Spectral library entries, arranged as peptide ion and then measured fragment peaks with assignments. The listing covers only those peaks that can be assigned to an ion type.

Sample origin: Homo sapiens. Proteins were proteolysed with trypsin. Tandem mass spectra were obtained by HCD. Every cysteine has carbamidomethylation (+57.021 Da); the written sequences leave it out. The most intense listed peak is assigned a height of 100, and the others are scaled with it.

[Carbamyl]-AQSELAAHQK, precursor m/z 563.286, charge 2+
84.045 43 imm(E-H2O)
84.081 56 imm(K-NH3)
86.097 63 imm(L/I)
87.056 31 a1
101.071 100 imm(Q)
101.108 4 imm(K)
102.056 17 imm(E)
110.072 61 imm(H)
115.051 62 b1
115.087 3 internal-AA-CO
129.102 92 y1-H2O
130.086 22 y1-NH3
143.082 11 internal-AA
147.113 37 y1
189.087 9 internal-SE-CO
198.088 10 internal-QS-H2O
199.072 11 internal-SE-H2O
209.104 11 internal-AH
215.113 8 a2
216.099 3 internal-QS
217.083 10 internal-SE
226.082 12 b2-NH3
243.109 50 b2
257.160 20 y2-H2O
258.145 29 y2-NH3
266.125 23 internal-HQ
275.172 25 y2
280.140 10 internal-AAH
312.130 20 b3-H2O
334.194 4 y6++
337.160 4 internal-AHQ
389.713 5 y7-H2O++
408.199 12 internal-AAHQ
412.229 47 y3
441.175 15 b4-H2O
459.184 5 b4
483.270 34 y4
497.259 25 y9-H2O++
497.755 11 y9-NH3++
554.305 46 y5
667.388 40 y6
796.430 19 y7
866.432 5 y8-NH3
883.462 52 y8
Match confidence: 0.99

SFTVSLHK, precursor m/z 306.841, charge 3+
110.072 23 imm(H)
120.082 52 imm(F)
129.103 11 y1-H2O
130.087 5 y1-NH3
147.114 7 y1
173.129 78 internal-TV-CO
183.114 4 internal-TV-H2O
201.124 11 internal-TV
207.114 100 a2
221.129 8 internal-FT-CO
231.114 2 internal-FT-H2O
235.109 7 b2
249.122 3 internal-FT
251.151 4 internal-LH
266.162 18 y2-H2O
284.173 29 y2
292.183 4 y5++
318.147 2 b3-H2O
320.173 7 internal-SLH-H2O
333.701 2 y6-H2O++
338.184 19 internal-SLH
342.707 4 y6++
397.257 6 y3
407.233 2 y7-H2O++
417.213 1 b4-H2O
437.251 3 internal-VSLH
466.279 5 y4-H2O
484.290 55 y4
565.347 3 y5-H2O
583.359 15 y5
684.406 5 y6
Match confidence: 0.99

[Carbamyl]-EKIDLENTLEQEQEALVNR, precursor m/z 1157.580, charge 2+
175.118 45 y1
272.134 13 y2-NH3
289.162 55 y2
301.150 42 b2
357.214 14 internal-KID
388.230 25 y3
396.226 25 b3-H2O
414.234 52 b3
501.317 20 y4
512.237 14 b4-NH3
529.263 56 b4
572.352 53 y5
701.396 20 y6
829.452 59 y7
958.508 20 y8
1069.529 14 y9-NH3
1071.552 21 y18++
1086.549 63 y9
1215.593 92 y10
1328.689 54 y11
1429.717 63 y12
1543.770 100 y13
1655.802 24 y14-NH3
1672.802 67 y14
1900.905 73 y16
Match confidence: 0.99

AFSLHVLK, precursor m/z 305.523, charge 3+
110.072 13 imm(H)
120.082 100 imm(F)
129.103 14 y1-H2O
130.087 13 y1-NH3
147.114 15 y1
173.130 32 internal-SL-CO
185.166 2 internal-VL-CO
191.119 31 a2
201.125 4 internal-SL
207.114 9 internal-FS-CO
209.141 11 internal-HV-CO
213.162 1 internal-VL
219.114 3 b2
235.110 4 internal-FS
237.136 20 internal-HV
242.188 1 y2-H2O
248.667 16 y4++
251.152 6 internal-LH
260.199 9 y2
320.174 7 internal-SLH-H2O
338.185 24 internal-SLH
339.721 1 y6-H2O++
348.726 15 y6++
350.221 13 internal-LHV
359.268 11 y3
413.256 1 y7-H2O++
422.262 4 y7++
437.254 17 internal-SLHV
463.307 2 internal-LHVL
478.317 2 y4-H2O
485.255 4 internal-FSLH
496.328 25 y4
609.413 9 y5
678.435 1 y6-H2O
696.445 16 y6
Match confidence: 0.99